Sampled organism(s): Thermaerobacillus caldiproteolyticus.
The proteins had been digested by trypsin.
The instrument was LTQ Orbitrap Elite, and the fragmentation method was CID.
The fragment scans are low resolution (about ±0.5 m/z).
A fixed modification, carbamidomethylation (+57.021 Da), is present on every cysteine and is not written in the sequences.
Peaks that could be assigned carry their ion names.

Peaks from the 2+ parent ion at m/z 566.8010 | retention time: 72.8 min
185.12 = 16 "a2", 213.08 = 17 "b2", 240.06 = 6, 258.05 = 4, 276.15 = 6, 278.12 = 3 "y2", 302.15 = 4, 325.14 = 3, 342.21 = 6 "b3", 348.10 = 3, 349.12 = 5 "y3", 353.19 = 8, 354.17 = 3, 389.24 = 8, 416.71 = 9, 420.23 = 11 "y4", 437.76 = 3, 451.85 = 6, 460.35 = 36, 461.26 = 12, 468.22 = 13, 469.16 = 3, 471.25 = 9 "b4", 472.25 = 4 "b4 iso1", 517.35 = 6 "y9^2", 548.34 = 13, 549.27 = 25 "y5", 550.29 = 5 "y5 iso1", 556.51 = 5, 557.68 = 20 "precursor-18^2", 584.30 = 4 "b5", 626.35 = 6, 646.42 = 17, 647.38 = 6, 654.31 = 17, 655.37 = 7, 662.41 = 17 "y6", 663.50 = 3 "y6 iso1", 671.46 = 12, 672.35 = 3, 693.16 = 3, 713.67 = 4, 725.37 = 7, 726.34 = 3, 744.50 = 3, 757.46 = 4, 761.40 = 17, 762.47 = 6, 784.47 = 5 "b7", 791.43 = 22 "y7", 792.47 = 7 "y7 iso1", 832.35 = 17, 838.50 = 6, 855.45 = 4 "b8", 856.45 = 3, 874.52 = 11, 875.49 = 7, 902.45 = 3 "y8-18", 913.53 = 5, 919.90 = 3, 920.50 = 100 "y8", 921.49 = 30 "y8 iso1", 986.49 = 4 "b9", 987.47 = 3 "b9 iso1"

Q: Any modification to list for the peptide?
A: No modifications to list.

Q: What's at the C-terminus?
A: Lysine, written K.

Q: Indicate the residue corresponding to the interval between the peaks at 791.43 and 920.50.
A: The gap amounts to 129.07; the matching residue is glutamate (E) at residue mass 129.04.

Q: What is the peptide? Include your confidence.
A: VIEEIEAAMK
Posterior probability: 99%

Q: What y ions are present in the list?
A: y2, y3, y4, y5, y6, y7, y8 and y9.

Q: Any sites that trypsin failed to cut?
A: Zero missed sites.

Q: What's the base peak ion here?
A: The ion observed at m/z 920.50 is y8. It represents the last 8 residues (EEIEAAMK), charge 1+.

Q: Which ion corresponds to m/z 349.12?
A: m/z 349.12 is due to y3, that is, the last 3 residues (AMK), charge 1+.